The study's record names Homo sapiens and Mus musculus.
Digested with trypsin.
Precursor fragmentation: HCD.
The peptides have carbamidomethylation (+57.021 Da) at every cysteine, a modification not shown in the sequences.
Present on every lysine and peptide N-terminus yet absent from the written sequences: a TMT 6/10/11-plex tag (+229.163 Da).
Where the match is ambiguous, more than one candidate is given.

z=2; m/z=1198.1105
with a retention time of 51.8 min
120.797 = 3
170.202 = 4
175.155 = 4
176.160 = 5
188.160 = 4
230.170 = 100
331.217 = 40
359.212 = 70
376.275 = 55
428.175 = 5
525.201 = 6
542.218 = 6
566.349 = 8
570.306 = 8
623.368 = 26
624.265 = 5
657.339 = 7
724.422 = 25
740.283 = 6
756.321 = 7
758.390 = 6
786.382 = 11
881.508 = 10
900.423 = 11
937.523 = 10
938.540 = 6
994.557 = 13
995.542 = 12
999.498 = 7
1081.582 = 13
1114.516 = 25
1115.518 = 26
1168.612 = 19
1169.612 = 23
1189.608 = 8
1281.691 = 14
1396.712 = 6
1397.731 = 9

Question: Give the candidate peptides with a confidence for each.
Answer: EPNSENVDISSGGGVTGW[+3.9949]K
How sure: very likely, 90%
Other contenders: -

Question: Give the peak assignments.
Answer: whole tag 230.170 | b_1 359.212 | y_1 376.275 | a_1 331.217 | y_3 623.368 | b_8+i 1115.518 | y_4 724.422 | b_8 1114.516 | y_10+i 1169.612 | y_10 1168.612 | y_11 1281.691 | y_9 1081.582 | y_8 994.557 | b_5 786.382 | b_6 900.423 | y_7 937.523 | parent-17^2 1189.608 | b_3 570.306 | y_2 566.349 | b_7 999.498 | b_4 657.339 | y_12 1396.712 | a_5 758.390 | int PNSEN 542.218 | int PNSE 428.175

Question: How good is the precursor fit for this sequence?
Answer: The expected m/z is 1198.1107, making the error -0.2 ppm.

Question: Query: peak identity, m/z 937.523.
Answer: The ion y_7 gives the peak at m/z 937.523; it corresponds to the last 7 residues (GGVTGWK), charge 1+.

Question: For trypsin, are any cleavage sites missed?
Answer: No.